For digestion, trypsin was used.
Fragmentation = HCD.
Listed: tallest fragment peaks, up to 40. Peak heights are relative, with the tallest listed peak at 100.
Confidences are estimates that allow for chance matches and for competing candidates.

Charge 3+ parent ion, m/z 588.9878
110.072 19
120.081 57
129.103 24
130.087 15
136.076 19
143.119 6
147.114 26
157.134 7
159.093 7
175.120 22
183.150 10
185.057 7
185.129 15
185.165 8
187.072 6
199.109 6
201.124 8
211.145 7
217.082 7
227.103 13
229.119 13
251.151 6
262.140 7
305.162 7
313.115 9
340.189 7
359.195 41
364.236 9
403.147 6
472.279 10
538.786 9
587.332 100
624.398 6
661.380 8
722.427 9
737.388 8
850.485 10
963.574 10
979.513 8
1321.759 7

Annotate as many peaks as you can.
110.072 [imm(H)]; 120.081 [imm(F)]; 129.103 [y1-H2O]; 130.087 [y1-NH3]; 147.114 [y1]; 201.124 [a2]; 229.119 [b2]; 262.140 [y2]; 340.189 [int. PEL]; 359.195 [y3]; 364.236 [int. IHI]; 472.279 [y4]; 661.380 [y11(2+)]; 722.427 [y6]; 1321.759 [y11]

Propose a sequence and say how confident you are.
LDSQPELFIHIIPN(deam)K
Estimated confidence: secure, 99%

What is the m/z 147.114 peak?
The signal at m/z 147.114 corresponds to y1, namely the last residue (K), charge 1+.

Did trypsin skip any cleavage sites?
No, none.